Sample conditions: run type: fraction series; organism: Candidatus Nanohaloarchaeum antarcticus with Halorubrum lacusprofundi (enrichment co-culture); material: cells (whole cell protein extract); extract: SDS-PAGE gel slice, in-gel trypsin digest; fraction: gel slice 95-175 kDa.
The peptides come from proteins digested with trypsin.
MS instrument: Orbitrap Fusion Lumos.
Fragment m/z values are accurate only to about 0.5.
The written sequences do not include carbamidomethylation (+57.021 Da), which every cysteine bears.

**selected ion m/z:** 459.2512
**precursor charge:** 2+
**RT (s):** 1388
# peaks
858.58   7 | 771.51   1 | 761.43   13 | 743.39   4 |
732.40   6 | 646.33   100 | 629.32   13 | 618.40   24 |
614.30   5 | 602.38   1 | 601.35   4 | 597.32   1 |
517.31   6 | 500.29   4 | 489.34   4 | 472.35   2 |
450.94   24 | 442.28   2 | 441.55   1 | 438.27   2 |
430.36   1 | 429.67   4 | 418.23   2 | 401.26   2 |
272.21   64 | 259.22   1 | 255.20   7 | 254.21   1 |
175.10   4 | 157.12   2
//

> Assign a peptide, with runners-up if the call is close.
#1 RFNVEPR	almost certain, 99%

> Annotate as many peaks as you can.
[(175.10, "y(1)"), (254.21, "y(2)-H2O"), (255.20, "y(2)-NH3"), (272.21, "y(2)"), (418.23, "b(3)"), (489.34, "a(4)"), (517.31, "b(4)"), (614.30, "y(5)"), (618.40, "a(5)"), (629.32, "b(5)-NH3"), (646.33, "b(5)"), (761.43, "y(6)")]